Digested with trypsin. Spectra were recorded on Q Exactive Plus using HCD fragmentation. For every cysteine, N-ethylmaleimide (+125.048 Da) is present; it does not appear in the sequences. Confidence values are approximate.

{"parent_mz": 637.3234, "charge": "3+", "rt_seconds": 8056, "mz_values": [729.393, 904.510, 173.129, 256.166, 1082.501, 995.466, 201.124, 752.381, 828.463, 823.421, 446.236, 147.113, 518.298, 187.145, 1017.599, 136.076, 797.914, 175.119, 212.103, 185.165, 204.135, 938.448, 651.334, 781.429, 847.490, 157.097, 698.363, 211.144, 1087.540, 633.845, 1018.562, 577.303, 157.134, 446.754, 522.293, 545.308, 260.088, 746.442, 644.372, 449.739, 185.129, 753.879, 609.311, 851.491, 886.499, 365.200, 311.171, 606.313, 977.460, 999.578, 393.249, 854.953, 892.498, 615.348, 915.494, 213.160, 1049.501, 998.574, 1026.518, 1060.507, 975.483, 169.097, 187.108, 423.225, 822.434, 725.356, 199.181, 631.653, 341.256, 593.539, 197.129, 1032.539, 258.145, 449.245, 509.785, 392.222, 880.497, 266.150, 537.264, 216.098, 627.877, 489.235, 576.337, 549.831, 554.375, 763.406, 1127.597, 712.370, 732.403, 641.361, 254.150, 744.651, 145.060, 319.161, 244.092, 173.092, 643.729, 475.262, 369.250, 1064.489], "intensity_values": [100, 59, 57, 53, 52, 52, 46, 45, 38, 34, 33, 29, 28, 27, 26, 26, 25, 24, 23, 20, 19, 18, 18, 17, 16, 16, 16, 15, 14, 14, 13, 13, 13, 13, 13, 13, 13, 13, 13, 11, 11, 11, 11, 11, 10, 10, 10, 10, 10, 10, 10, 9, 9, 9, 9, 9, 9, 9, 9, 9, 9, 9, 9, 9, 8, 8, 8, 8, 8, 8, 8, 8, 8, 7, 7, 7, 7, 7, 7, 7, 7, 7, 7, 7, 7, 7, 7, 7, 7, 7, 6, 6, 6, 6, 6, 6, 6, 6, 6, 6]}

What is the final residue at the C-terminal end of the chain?
Lysine, written K.

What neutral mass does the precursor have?
Take the m/z, subtract 1.00728, multiply what remains by 3, and you get 1908.948 Da.

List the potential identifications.
KLFEPNVSGDATEEFVK
ID confidence: secure, 99%

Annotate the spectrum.
147.113 = y1; 393.249 = y3; 197.129 = y3^2; 522.293 = y4; 651.334 = y5; 752.381 = y6; 823.421 = y7; 938.448 = y8; 995.466 = y9; 1082.501 = y10; 518.298 = b4; 615.348 = b5; 729.393 = b6; 365.200 = b6^2; 828.463 = b7; 915.494 = b8; 1087.540 = b10; 977.460 = y9-H2O; 489.235 = y9-H2O^2; 1064.489 = y10-H2O; 712.370 = b6-NH3; 449.245 = b8-H2O^2; 449.739 = b8-NH3^2; 631.653 = p-NH3^3; 244.092 = int GDA; 260.088 = int SGD; 311.171 = int PNV

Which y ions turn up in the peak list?
y1, y3, y4, y5, y6, y7, y8, y9 and y10.

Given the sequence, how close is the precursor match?
Error in ppm: +0.8 (calculated m/z 637.3229).

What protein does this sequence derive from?
E3 ubiquitin-protein ligase mind-bomb (mib1, Q9VUX2), residues 511 to 527.

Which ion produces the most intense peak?
m/z 729.393 represents b6, namely the first 6 residues (KLFEPN), charge 1+.